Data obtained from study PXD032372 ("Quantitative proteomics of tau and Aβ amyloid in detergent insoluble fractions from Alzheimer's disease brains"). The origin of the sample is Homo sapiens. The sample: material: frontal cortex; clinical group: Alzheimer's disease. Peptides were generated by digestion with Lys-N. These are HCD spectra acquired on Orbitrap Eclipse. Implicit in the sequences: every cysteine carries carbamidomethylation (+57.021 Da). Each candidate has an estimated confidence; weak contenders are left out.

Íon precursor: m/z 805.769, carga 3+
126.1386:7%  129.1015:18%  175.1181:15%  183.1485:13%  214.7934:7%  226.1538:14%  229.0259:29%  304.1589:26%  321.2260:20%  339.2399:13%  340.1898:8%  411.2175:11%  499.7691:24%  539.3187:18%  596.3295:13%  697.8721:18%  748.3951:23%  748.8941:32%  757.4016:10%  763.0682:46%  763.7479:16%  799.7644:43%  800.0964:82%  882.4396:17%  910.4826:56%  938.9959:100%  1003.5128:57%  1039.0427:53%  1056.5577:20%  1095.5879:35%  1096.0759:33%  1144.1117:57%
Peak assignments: y1+ (175.1181), b2+ (226.1538), y2+ (304.1589), b3-H2O+ (321.2260), b3+ (339.2399), y9++ (499.7691), b5+ (539.3187), b6+ (596.3295), y13++ (697.8721), y14++ (748.3951), y14++ 13C (748.8941), y22+++ (763.0682), p-H2O+++ (799.7644), p-NH3+++ (800.0964), y8-NH3+ (882.4396), y17++ (910.4826), y18++ (938.9959), y19++ (1003.5128), y20++ (1039.0427), b21++ (1056.5577), y21++ (1095.5879), y22++ (1144.1117)
Likeliest peptide: KPLAEGPQVTGPIEVPAARAEER [0.99]
Calculated mass: 2414.2918 Da
Intensity explained: 84%
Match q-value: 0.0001
From protein: Cysteine-rich protein 2 (CRIP2, P52943)
Location: 79-101
Observed mass: 2414.285 Da
Order not fixed by the main ion series: P7-V9, G11-E14, V15-E21